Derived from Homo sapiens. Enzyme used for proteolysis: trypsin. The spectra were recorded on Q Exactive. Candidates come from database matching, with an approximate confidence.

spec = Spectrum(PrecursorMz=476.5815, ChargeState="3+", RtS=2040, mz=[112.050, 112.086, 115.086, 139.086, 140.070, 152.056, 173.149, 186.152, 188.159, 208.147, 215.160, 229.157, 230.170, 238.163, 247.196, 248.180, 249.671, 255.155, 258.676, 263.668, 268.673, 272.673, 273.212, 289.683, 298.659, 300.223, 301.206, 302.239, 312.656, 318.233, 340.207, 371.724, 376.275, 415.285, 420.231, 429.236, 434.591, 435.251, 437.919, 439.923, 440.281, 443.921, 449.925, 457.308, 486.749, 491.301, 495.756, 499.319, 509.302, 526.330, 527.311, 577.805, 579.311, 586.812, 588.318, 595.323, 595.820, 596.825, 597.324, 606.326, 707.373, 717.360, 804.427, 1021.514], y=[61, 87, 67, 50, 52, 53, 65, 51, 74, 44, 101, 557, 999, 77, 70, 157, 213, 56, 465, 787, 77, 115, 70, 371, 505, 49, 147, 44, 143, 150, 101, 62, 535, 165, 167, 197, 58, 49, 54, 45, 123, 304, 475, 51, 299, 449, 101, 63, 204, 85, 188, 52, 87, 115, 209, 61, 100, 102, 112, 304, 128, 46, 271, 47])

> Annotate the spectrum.
376.275 y1 +K[+229.1629], 491.301 y2 +D, 606.326 y3 +D, 707.373 y4 +T, 804.427 y5 +P, 301.206 b1 +[+229.1629]-A, 457.308 b2 +R, 229.157 b2 2+, 312.656 b3 2+ +S[+79.9663], 588.318 y3-H2O, 440.281 b2-NH3, 526.330 b3-H3PO4, 263.668 b3-H3PO4 2+, 420.231 b6-H3PO4 2+, 273.212 a1, 443.921 precursor-H3PO4 3+, 112.086 imm. R-NH3, 230.170 intact tag

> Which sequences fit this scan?
1) [+229.1629]-ARS[+79.9663]PTDDK[+229.1629]: 99%

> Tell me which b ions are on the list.
b1, b2 and b3.

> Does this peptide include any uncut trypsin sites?
1 skipped, after R2.